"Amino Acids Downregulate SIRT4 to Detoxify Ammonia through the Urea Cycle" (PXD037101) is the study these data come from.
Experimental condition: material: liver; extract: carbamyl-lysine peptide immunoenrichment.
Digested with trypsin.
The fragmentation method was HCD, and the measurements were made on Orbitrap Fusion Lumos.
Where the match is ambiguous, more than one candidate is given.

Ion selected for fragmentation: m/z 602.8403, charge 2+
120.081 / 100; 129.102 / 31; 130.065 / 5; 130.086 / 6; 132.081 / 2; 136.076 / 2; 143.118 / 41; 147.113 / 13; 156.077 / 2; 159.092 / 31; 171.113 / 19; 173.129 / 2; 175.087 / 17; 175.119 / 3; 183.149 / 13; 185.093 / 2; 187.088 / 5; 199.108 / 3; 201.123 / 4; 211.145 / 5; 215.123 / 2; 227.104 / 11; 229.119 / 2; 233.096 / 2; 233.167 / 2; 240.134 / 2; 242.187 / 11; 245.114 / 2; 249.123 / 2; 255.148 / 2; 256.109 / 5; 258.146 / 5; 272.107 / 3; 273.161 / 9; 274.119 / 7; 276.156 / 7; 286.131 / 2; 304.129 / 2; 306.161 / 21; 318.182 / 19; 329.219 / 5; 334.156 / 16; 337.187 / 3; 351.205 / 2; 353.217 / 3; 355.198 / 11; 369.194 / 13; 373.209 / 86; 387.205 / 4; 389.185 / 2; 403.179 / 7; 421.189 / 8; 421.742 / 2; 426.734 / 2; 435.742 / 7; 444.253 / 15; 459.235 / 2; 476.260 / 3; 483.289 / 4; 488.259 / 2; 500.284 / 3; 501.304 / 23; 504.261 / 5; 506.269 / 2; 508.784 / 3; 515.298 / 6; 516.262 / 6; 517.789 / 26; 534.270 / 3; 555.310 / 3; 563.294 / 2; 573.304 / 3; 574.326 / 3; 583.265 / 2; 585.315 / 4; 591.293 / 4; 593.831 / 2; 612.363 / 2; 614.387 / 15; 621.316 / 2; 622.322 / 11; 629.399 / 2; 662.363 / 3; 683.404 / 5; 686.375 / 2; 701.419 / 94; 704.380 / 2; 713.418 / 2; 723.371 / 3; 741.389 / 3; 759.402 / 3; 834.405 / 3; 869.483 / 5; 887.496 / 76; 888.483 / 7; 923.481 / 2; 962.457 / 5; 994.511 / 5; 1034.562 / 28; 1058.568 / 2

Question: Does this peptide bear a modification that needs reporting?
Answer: No reportable modification.

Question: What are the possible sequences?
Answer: GLFWSLKPEK (0.99)

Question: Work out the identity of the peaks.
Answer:
* 147.113 = y1
* 276.156 = y2
* 373.209 = y3
* 501.304 = y4
* 614.387 = y5
* 701.419 = y6
* 887.496 = y7
* 444.253 = y7++
* 1034.562 = y8
* 517.789 = y8++
* 574.326 = y9++
* 171.113 = b2
* 318.182 = b3
* 504.261 = b4
* 591.293 = b5
* 704.380 = b6
* 1058.568 = b9
* 129.102 = y1-H2O
* 130.086 = y1-NH3
* 258.146 = y2-H2O
* 355.198 = y3-H2O
* 483.289 = y4-H2O
* 683.404 = y6-H2O
* 869.483 = y7-H2O
* 435.742 = y7-NH3++
* 508.784 = y8-H2O++
* 143.118 = a2
* 563.294 = a5
* 593.831 = p-H2O++
* 173.129 = int. SL-CO
* 199.108 = int. PE-CO
* 201.123 = int. SL
* 227.104 = int. PE
* 242.187 = int. LK
* 256.109 = int. WS-H2O
* 274.119 = int. WS
* 306.161 = int. FW-CO
* 329.219 = int. SLK
* 334.156 = int. FW
* 369.194 = int. WSL-H2O
* 387.205 = int. WSL
* 403.179 = int. FWS-H2O
* 421.189 = int. FWS
* 515.298 = int. WSLK
* 534.270 = int. LFWS
* 120.081 = imm. F
* 159.092 = imm. W

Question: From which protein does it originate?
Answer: Bile acid-CoA:amino acid N-acyltransferase (Baat, Q91X34), residues 77 to 86.